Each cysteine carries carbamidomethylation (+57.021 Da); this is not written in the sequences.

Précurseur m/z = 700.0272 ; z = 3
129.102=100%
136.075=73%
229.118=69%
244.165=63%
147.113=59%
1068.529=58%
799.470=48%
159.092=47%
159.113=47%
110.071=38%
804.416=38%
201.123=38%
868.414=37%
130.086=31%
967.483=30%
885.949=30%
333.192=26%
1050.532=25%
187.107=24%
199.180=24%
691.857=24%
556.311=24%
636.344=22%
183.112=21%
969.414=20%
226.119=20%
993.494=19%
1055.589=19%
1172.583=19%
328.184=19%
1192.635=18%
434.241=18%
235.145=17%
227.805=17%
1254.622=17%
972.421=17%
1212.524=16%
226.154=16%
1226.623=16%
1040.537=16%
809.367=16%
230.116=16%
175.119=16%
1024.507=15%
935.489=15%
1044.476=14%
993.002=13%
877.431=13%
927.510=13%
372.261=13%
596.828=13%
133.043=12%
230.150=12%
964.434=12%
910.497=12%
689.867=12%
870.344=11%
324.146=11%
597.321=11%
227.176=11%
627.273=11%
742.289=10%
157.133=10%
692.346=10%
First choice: LDVYTQWHQQPQTTKPK (near certain)
PTMs: none | Elemental formula: C95H144N26O28 | Monoisotopic mass: 2097.0643 Da | Matched intensity: 57% | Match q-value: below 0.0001 | Organism: Mus musculus | Observed mass: 2097.060 Da | Order not fixed by the main ion series: T5-Q6, P11-T14
Peak identities:
m/z 147.113: y1
m/z 244.165: y2
m/z 372.261: y3
m/z 799.470: y7
m/z 927.510: y8
m/z 1055.589: y9
m/z 1192.635: y10
m/z 596.828: y10(2+)
m/z 689.867: y11(2+)
m/z 804.416: y13(2+)
m/z 885.949: y14(2+)
m/z 935.489: y15(2+)
m/z 993.002: y16(2+)
m/z 229.118: b2
m/z 328.184: b3
m/z 129.102: y1-18
m/z 130.086: y1-17
m/z 226.154: y2-18
m/z 910.497: y8-17
m/z 877.431: y14-17(2+)
m/z 967.483: b16-18(2+)
m/z 201.123: a2
m/z 226.119: internal QP
m/z 230.150: internal TK
m/z 324.146: internal WH
m/z 556.311: internal PQTTK
m/z 110.071: imm(H)
m/z 136.075: imm(Y)
m/z 159.092: imm(W)

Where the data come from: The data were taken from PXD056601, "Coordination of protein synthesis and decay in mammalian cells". In terms of species, the sample is from Mus musculus. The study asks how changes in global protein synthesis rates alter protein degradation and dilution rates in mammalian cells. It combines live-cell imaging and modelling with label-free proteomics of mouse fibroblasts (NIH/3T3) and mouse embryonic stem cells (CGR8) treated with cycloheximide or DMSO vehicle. For digestion, trypsin was used. Fragmentation by HCD; spectra measured on Orbitrap Exploris 480.